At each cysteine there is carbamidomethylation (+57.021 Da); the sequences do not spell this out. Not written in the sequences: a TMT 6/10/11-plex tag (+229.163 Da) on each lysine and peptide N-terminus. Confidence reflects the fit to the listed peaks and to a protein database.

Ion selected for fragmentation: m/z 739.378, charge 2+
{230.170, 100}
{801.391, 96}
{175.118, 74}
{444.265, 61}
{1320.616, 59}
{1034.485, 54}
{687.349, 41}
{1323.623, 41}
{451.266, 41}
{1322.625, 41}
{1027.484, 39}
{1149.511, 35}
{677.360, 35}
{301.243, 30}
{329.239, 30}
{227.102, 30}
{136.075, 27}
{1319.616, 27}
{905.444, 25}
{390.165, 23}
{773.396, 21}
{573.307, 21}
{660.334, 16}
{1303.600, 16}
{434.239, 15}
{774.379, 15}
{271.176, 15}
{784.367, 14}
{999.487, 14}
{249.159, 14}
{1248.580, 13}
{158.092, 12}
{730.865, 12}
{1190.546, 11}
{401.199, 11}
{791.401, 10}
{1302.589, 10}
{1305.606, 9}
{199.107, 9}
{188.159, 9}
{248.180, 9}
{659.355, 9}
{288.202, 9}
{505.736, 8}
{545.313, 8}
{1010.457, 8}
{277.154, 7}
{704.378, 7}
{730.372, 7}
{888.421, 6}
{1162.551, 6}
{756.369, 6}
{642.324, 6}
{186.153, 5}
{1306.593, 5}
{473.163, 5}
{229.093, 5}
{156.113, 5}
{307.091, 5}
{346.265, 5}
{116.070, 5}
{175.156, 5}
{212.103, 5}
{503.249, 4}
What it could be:
* VDENNPEYLR, confident
Elemental formula: C61[13C]4H101N16[15N]O22; Share of listed intensity explained: 77%; Bond coverage: 8 of 9; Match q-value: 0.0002; Measured neutral mass: 1476.741 Da; Order not fixed by the main ion series: P6-E7
Fragment annotation: 230.17 intact tag | 801.39 b5+ | 175.12 y1+ | 444.27 b2+ | 1034.49 y8+ | 687.35 b4+ | 451.27 y3+ | 1027.48 b7+ | 1149.51 y9+ | 677.36 y5+ | 301.24 a1+ | 329.24 b1+ | 227.10 PE internal | 136.08 imm(Y) | 905.44 y7+ | 390.17 PEY internal | 773.40 y6-H2O+ | 573.31 b3+ | 660.33 y5-NH3+ | 434.24 y3-NH3+ | 774.38 y6-NH3+ | 271.18 y2-NH3+ | 784.37 b5-NH3+ | 999.49 a7+ | 249.16 YL-CO internal | 158.09 y1-NH3+ | 730.87 precursor-NH3++ | 1190.55 b8+ | 791.40 y6+ | 199.11 PE-CO internal | 659.36 y5-H2O+ | 288.20 y2+ | 545.31 a3+ | 1010.46 b7-NH3+ | 277.15 YL internal | 730.37 precursor-H2O++ | 888.42 y7-NH3+ | 1162.55 a8+ | 473.16 DENN internal | 229.09 NN internal | 212.10 NP internal | 503.25 PEYL internal

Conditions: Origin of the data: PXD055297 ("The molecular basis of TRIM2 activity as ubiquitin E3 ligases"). The study's record names Homo sapiens and Mus musculus. The sample: method: TMT isobaric labelling, high pH reversed-phase fractionation, nanoLC-MS/MS DDA; fraction: fraction 3. The proteins underwent trypsin digestion. Fragmentation was carried out by HCD.